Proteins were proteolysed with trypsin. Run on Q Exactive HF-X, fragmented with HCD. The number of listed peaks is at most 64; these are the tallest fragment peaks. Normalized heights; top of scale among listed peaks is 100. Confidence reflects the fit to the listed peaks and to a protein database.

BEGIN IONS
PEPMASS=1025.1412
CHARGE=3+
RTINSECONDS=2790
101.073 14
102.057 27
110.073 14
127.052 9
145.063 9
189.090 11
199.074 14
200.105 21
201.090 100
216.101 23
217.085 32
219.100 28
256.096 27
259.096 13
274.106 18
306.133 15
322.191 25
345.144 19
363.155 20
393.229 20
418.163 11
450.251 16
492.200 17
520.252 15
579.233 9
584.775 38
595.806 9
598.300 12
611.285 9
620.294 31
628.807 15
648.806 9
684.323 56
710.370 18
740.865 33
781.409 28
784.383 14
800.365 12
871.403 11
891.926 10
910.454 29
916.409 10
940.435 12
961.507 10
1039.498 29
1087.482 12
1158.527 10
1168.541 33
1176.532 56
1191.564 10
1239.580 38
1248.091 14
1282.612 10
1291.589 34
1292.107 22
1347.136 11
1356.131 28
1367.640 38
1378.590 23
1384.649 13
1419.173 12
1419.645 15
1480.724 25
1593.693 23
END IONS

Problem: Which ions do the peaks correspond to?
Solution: y2 at 219.10 | y3 at 306.13 | y4 at 363.16 | y5 at 492.20 | y6 at 579.23 | y9 at 916.41 | y11 at 1176.53 | y13 at 1378.59 | y15 at 1593.69 | b3 at 322.19 | b4 at 393.23 | b5 at 450.25 | b7 at 710.37 | b8 at 781.41 | b9 at 910.45 | b10 at 1039.50 | b10 2+ at 520.25 | b11 at 1168.54 | b11 2+ at 584.78 | b12 at 1239.58 | b12 2+ at 620.29 | b13 at 1367.64 | b13 2+ at 684.32 | b14 at 1480.72 | b14 2+ at 740.87 | b15 2+ at 784.38 | b17 2+ at 891.93 | b23 2+ at 1248.09 | b25 2+ at 1356.13 | b26 2+ at 1384.65 | y2-H2O at 201.09 | y4-H2O at 345.14 | y11-H2O at 1158.53 | b12-H2O 2+ at 611.29 | b18-H2O 2+ at 940.44 | b24-H2O 2+ at 1282.61 | b25-H2O 2+ at 1347.14 | b27-NH3 2+ at 1419.65 | GS-H2O internal at 127.05 | GS internal at 145.06 | SE-CO internal at 189.09 | SE-H2O internal at 199.07 | AQ internal at 200.11 | SQ internal at 216.10 | SE internal at 217.09 | SEG-H2O internal at 256.10 | EE internal at 259.10 | SEG internal at 274.11 | SQSD internal at 418.16 | imm(Q) at 101.07 | imm(E) at 102.06 | imm(H) at 110.07

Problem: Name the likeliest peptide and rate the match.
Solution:
  ALHAGPYAEEEAQLSQSDPYSHLSEGSEA (prob. 99%)

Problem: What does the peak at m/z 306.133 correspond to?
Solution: The ion y3 gives the peak at m/z 306.133; it corresponds to the last 3 residues (SEA), charge 1+.

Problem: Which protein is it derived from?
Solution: Cytochrome ubiquinol oxidase subunit I (KIJ12_03315, A0A9Q3SY38, Leuconostoc gasicomitatum), residues 462 to 490; number of other genes with the same peptide: 1.

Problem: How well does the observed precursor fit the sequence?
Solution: The mass error is +14.1 ppm, as the calculated m/z is 1025.1268.

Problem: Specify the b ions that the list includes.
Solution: b3, b4, b5, b7, b8, b9, b10, b11, b12, b13, b14, b15, b17, b23, b25 and b26.